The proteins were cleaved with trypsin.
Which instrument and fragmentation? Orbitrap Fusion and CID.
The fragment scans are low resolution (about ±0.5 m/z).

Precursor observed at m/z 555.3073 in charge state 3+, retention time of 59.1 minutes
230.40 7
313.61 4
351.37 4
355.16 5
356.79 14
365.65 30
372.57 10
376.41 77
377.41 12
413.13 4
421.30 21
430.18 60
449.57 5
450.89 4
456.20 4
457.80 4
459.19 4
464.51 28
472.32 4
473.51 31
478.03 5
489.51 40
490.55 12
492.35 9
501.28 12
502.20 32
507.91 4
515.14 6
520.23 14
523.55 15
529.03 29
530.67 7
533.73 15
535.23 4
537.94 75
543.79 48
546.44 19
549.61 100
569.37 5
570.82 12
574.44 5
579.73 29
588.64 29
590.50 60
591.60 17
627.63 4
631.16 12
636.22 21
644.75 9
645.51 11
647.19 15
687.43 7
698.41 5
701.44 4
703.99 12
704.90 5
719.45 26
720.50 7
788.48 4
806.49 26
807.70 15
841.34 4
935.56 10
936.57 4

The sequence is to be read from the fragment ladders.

With a charge of 3+, the precursor at m/z 555.3073 amounts to 1662.900 Da as a neutral molecule.

y series read C-terminus first; origin at water plus a proton (19.018):
y1 376.41: +357.39 = K(+229.16)
y2 489.51: +113.10 = L/I
y3 590.50: +100.99 = T
y4 719.45: +128.95 = E
y5 806.49: +87.04 = S
y6 935.56: +129.07 = E
From the end of the y ladder to the whole peptide (MH+): 728.35 = unidentified residues

Together the steps give [728.35]ESETLK[TMT6plex], with each open stretch written as its mass. Mass does not tell L from I, so L stands for either.

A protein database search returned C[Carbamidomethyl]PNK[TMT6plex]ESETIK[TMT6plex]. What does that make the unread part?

728.35: C[Carbamidomethyl]PNK[TMT6plex], 728.384 by calculation
Its calculated mass is 1662.902 Da, and the precursor gives 1662.900.

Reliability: confident, 99%
Peak labels: [(549.61, "parent-18^3+"), (376.41, "y1"), (537.94, "b7^2+"), (590.50, "y3"), (430.18, "b5^2+"), (489.51, "y2"), (502.20, "y9^3+"), (473.51, "b6^2+"), (365.65, "b4^2+"), (529.03, "b7-18^2+"), (588.64, "b8^2+"), (464.51, "b6-18^2+"), (719.45, "y4"), (806.49, "y5"), (591.60, "y3 iso1"), (647.19, "y7^2+"), (703.99, "y8^2+"), (377.41, "y1 iso1"), (490.55, "y2 iso1"), (935.56, "y6"), (644.75, "b9^2+"), (720.50, "y4 iso1"), (355.16, "b3-17"), (936.57, "y6 iso1")]